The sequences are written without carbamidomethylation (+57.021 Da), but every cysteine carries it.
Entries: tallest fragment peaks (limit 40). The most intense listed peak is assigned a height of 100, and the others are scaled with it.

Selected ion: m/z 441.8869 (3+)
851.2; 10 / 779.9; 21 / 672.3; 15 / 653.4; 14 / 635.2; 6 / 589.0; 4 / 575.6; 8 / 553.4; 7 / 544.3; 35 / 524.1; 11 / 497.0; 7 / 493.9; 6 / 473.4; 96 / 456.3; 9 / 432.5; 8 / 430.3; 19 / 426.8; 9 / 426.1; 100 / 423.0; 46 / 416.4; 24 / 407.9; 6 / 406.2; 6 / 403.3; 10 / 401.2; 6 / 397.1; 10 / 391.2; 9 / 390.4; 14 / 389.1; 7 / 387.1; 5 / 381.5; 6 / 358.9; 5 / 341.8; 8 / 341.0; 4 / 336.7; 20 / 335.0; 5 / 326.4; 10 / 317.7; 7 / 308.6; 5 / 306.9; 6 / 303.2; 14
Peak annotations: y2 303.2, y3 416.4, y4 473.4, y5 544.3, y6 672.3, y6++ 336.7, y10++ 553.4, b5 524.1, b7++ 390.4, b8 851.2, b8++ 426.1, b11++ 575.6, y4-NH3 456.3, b6-NH3 635.2, b6-H2O++ 317.7
Leading candidate: MSSAFQQAGIQR - very high
Mods: none
Formula: C55H90N18O18S
Calculated mass: 1322.6401 Da
Intensity explained: 61%
Cleavages seen: 8 of 11
Source protein: Major ampullate spidroin 3C variant 1 (MaSp3C1, A0A8X6USJ2)
Precursor neutral mass: 1322.639 Da
Peptide ends: one end was not made by the enzyme

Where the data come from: The sample under study is from Nephila pilipes. The digestion used trypsin. For these measurements the instrument was LTQ Orbitrap. MS2 resolution: low (0.5 m/z tolerance).